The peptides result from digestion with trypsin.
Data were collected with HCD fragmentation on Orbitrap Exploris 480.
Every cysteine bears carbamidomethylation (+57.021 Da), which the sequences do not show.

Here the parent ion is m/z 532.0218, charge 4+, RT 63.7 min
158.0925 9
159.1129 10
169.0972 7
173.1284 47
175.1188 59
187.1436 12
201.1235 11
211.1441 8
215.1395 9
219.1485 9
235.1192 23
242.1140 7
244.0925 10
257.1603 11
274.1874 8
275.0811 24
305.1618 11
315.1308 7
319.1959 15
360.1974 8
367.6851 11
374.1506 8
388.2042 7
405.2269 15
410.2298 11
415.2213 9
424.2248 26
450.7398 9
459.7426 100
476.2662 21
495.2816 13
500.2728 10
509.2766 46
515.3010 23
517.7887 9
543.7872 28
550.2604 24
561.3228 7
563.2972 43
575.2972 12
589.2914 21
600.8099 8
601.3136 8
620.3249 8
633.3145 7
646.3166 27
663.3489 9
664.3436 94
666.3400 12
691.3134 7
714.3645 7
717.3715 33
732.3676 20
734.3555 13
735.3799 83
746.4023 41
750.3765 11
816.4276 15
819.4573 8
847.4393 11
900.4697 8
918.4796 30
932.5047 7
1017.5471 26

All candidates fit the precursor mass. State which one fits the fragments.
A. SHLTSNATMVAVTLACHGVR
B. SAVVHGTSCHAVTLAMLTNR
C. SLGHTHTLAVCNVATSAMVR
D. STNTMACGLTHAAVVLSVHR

Answer: C
How many b and y ions does each candidate match? 3 for A, 1 for B, 19 for C and 1 for D.

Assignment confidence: 0.99
Ion assignments: [(158.0925, "y1-NH3"), (173.1284, "a2"), (175.1188, "y1"), (187.1436, "int(TL-CO)"), (201.1235, "b2"), (215.1395, "int(TL)"), (257.1603, "y2-NH3"), (274.1874, "y2"), (275.0811, "int(CN)"), (367.6851, "b7++"), (374.1506, "int(VCN)"), (388.2042, "y3-NH3"), (405.2269, "y3"), (415.2213, "b8-H2O++"), (424.2248, "b8++"), (450.7398, "b9-H2O++"), (459.7426, "b9++"), (476.2662, "y4"), (500.2728, "b10-H2O++"), (509.2766, "b10++"), (563.2972, "y5"), (589.2914, "b11++"), (633.3145, "b6"), (646.3166, "b12++"), (664.3436, "y6"), (717.3715, "y7-H2O"), (734.3555, "b7"), (735.3799, "y7"), (847.4393, "b8"), (900.4697, "b9-H2O"), (918.4796, "b9"), (1017.5471, "b10")]
Probably mixed in: HPSEVLSVGQEITAK (3+), giving b2 235.1192, y3 319.1959, b5 550.2604, y5 561.3228, b6 663.3489, y7 746.4023, b7 750.3765, y9 932.5047